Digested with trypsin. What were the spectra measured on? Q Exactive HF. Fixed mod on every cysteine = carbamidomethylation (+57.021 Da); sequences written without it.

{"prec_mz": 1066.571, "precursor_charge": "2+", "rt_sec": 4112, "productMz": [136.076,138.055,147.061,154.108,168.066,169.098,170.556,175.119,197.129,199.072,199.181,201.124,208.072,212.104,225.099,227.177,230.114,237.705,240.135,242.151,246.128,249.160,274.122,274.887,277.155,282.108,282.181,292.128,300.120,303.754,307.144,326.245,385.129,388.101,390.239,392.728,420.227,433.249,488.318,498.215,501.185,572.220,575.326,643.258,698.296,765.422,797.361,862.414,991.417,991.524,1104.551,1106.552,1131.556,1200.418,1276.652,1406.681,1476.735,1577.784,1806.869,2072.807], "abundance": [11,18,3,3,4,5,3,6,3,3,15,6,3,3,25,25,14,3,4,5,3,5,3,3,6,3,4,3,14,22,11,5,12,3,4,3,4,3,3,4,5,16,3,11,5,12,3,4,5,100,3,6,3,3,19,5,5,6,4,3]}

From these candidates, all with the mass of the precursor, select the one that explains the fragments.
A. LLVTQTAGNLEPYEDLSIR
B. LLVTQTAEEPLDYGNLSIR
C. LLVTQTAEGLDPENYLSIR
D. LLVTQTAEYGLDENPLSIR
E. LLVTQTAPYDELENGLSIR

The answer is C. Matching b and y ions: 7 for A, 8 for B, 11 for C, 8 for D and 7 for E.

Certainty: firm, 99%
Interpreted peaks:
991.524,y8
227.177,b2
1276.652,y11
199.181,a2
230.114,int TQ
765.422,y6
136.076,Imm-Y
175.119,y1
201.124,int VT
1577.784,y14
1106.552,y9
277.155,int YL
249.160,int YL-CO
1476.735,y13
326.245,b3
1806.869,y16
212.104,int TQ-H2O
488.318,y4